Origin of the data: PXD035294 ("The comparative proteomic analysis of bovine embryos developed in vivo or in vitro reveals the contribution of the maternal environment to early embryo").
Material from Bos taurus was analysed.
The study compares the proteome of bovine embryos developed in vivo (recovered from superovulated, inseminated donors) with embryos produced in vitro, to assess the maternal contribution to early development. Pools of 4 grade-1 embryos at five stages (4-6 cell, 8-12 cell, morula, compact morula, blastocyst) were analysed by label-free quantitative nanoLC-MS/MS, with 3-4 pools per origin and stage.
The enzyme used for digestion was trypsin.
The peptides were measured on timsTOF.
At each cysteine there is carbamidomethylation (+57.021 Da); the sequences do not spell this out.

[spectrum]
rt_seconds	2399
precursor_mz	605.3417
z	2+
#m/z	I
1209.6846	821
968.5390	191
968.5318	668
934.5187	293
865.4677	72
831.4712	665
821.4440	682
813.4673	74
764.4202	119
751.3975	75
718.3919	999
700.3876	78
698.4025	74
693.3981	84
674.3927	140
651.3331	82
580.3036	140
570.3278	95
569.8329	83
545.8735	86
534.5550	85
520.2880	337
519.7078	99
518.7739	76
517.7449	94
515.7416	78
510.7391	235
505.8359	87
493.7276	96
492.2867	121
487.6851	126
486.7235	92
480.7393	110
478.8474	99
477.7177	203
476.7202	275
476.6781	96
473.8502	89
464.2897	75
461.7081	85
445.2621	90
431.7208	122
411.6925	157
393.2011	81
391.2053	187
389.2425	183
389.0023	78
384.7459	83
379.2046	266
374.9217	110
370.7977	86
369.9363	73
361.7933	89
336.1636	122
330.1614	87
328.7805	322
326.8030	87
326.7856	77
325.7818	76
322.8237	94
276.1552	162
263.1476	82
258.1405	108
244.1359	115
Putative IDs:
- AVAHLSLELEK (99%)
PTMs: none; Chemical formula: C54H92N14O17; Precursor error: -6.3 ppm; Bond coverage: 7 of 10; Source protein: CCDC127 protein (CCDC127, A4FUC7); Position in protein: 84-94; Neutral mass: 1208.669 Da; Residues whose order the peaks leave open: S6-E8, E10-K11
Assignments: 258.1405 y2-H2O, 276.1552 y2, 330.1614 int SLE, 379.2046 b4, 389.2425 y3, 492.2867 b5, 520.2880 y9++, 569.8329 y10++, 674.3927 b7-H2O, 700.3876 y6-H2O, 718.3919 y6, 813.4673 y7-H2O, 821.4440 b8, 831.4712 y7, 934.5187 b9, 968.5390 y8